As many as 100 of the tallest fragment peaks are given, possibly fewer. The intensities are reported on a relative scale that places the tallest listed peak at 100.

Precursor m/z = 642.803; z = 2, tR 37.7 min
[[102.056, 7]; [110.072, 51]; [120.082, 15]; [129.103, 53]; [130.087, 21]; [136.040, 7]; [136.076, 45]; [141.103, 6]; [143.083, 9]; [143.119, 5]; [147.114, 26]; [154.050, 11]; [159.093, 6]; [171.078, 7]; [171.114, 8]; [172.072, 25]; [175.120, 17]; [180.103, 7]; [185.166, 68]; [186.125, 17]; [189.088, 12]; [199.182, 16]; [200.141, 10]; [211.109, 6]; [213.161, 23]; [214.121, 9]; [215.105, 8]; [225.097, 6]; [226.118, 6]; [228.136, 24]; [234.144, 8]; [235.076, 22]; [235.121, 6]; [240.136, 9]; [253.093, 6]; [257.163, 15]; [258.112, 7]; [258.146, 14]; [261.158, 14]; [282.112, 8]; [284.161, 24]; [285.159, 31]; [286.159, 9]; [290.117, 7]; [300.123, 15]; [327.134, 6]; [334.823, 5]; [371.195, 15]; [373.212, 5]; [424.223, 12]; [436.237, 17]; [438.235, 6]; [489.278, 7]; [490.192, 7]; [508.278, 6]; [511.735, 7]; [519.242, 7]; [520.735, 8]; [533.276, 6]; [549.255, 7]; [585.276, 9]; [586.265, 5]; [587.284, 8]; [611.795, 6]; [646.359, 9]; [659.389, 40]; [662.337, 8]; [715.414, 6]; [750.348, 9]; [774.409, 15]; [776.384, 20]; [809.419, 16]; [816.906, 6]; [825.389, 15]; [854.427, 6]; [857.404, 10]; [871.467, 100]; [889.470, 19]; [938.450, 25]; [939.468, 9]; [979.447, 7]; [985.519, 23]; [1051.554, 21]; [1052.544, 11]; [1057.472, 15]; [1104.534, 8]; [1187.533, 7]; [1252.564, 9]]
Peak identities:
- y1-H2O, 129.103
- Imm-Y, 136.076
- b4, 285.159
- y1, 147.114
- b3, 228.136
- y1-NH3, 130.087
- y8, 1057.472
- a4, 257.163
- y2, 261.158
- y3, 424.223
- a3, 200.141
- y5, 750.348
- y4, 587.284
Top candidate: GGLGSYYYYNK [firm]
Modified residues: none
Molecular formula: C61H81N13O18
Calculated monoisotopic mass: 1283.5823 Da
Backbone bonds with an ion: 7 of 10
Taxon: Saccharomyces cerevisiae
Specificity: one end was not made by the enzyme

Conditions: The sample derives from Saccharomyces cerevisiae. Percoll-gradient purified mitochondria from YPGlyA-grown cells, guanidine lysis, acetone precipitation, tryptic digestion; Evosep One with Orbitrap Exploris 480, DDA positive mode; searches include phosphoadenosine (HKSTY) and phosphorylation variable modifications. Sample details: material: mitochondria; genotype: fmp40 deletion; method: Orbitrap Exploris 480, DDA positive mode. Proteolysis: trypsin. MS2 fragmentation method: HCD.